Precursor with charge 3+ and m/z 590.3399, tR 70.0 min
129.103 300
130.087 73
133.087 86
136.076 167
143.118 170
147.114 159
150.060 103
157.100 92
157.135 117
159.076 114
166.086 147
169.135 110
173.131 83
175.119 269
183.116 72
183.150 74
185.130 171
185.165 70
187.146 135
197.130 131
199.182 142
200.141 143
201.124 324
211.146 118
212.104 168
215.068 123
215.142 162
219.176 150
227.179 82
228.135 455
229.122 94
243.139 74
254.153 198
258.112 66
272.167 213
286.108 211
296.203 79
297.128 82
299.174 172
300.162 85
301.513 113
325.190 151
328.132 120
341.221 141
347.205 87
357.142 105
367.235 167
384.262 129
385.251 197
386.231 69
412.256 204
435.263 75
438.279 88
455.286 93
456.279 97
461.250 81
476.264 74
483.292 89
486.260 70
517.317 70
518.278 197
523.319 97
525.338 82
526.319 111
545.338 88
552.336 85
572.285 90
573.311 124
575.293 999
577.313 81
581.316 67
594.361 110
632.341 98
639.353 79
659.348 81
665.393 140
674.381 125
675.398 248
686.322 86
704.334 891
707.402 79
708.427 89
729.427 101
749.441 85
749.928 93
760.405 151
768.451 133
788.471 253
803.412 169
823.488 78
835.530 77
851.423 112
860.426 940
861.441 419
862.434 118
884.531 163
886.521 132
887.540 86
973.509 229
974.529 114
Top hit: GGILAIASLIGVEGGNATR, probability 99%
Modifications: none
Calculated mass: 1767.9843 Da
Precursor mass error: +7.7 ppm
Cleavages seen: 13 of 18
Order not shown by the fragments: G1-I3, A7-L9, A17-T18
Annotation:
| m/z | ion |
|---|---|
| 175.119 | y1 |
| 347.205 | y3 |
| 461.250 | y4 |
| 518.278 | y5 |
| 575.293 | y6 |
| 704.334 | y7 |
| 803.412 | y8 |
| 860.426 | y9 |
| 973.509 | y10 |
| 228.135 | b3 |
| 341.221 | b4 |
| 412.256 | b5 |
| 525.338 | b6 |
| 686.322 | y7-H2O |
| 665.393 | b8-H2O |
| 200.141 | a3 |
| 384.262 | a5 |

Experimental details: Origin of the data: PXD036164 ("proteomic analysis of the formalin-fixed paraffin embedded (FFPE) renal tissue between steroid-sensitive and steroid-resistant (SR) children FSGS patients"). Source species: Homo sapiens. The sample: material: kidney biopsy, formalin-fixed paraffin-embedded; clinical group: focal segmental glomerulosclerosis (children). Peptides were generated by digestion with trypsin. Spectra from Q Exactive HF, fragmentation method HCD.